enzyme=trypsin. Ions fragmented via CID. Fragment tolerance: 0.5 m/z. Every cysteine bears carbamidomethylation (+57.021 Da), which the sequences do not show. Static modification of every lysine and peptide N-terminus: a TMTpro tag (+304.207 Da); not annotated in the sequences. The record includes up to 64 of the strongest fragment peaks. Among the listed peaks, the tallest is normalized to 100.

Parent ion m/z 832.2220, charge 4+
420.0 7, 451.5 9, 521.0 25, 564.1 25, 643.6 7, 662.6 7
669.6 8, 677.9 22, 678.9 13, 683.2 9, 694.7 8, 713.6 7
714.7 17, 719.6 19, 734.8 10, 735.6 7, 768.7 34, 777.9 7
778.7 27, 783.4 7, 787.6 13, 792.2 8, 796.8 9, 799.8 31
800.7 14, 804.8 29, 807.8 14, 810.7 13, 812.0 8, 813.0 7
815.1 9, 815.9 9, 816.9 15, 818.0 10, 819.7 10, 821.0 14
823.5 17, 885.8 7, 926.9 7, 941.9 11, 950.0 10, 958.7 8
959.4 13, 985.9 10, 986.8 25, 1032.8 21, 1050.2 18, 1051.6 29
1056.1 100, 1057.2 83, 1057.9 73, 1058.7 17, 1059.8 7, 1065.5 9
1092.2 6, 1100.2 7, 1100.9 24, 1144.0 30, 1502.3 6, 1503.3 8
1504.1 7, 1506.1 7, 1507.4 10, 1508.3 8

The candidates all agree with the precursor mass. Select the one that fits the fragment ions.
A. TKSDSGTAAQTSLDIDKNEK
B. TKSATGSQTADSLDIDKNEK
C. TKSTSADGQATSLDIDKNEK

A, namely TKSDSGTAAQTSLDIDKNEK. Per candidate, the matched b and y ions number 21 for A, 12 for B and 16 for C.

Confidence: high
Peak labels: 1144.0 [y16^2], 778.7 [b10^2], 521.0 [b4^2], 564.1 [y4^2 or b5^2], 986.8 [b14^2], 1100.9 [b16^2], 677.9 [y6^2], 714.7 [b9^2], 959.4 [b19^3], 810.7 [a2], 950.0 [y11^2], 985.9 [y12^2], 451.5 [y1], 792.2 [y8^2], 643.6 [b7^2], 1100.2 [y15^2], 885.8 [y10^2], 420.0 [b2^2]